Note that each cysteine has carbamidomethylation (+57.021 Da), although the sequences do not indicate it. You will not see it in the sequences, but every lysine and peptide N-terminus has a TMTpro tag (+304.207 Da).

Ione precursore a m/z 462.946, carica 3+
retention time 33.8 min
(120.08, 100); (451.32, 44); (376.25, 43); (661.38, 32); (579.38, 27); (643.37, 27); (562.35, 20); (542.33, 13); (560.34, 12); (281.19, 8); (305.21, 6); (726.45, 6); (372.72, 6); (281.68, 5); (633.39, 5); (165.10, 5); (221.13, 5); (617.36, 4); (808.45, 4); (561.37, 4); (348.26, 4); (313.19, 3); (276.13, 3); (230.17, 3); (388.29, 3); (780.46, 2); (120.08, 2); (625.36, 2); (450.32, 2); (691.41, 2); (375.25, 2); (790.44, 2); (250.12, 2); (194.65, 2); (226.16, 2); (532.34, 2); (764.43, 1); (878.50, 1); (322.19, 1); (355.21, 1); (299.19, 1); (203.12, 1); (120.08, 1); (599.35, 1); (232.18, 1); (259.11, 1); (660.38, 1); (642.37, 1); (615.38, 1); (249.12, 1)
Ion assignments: [(451.32, "y1 +K"), (226.16, "y1^2+"), (579.38, "y2 +Q"), (726.45, "y3 +F"), (376.25, "b1 +A"), (560.34, "b3 +PS"), (661.38, "b4 +T"), (808.45, "b5 +F"), (561.37, "y2-H2O"), (562.35, "y2-NH3"), (281.68, "y2-NH3^2+"), (355.21, "y3-NH3^2+"), (542.33, "b3-H2O"), (643.37, "b4-H2O"), (790.44, "b5-H2O"), (348.26, "a1"), (532.34, "a3"), (633.39, "a4"), (780.46, "a5"), (221.13, "internal-TF-CO"), (249.12, "internal-TF"), (276.13, "internal-FQ"), (120.08, "immonium F"), (305.21, "cleaved tag")]
Candidates:
1) APSTFQK, probability 0.98
PTMs: only the fixed ones
Chemical formula: C51[13C]14H105N11[15N]4O17
Monoisotopic mass: 1385.8164 Da
Explained intensity: 86%
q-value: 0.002
Source protein: Contactin-associated protein-like 2 (Cntnap2, Q9CPW0)
Residues: 28-34
Taxon: Mus musculus
Stretches of unproven order: P2-S3

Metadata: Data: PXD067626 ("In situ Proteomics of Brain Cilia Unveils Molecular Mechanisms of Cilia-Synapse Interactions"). Species of origin: Mus musculus. Conditions of this sample: extract: streptavidin-enriched biotinylated proteins; fraction: fraction 9. Peptides were produced with trypsin as the protease. These are HCD spectra.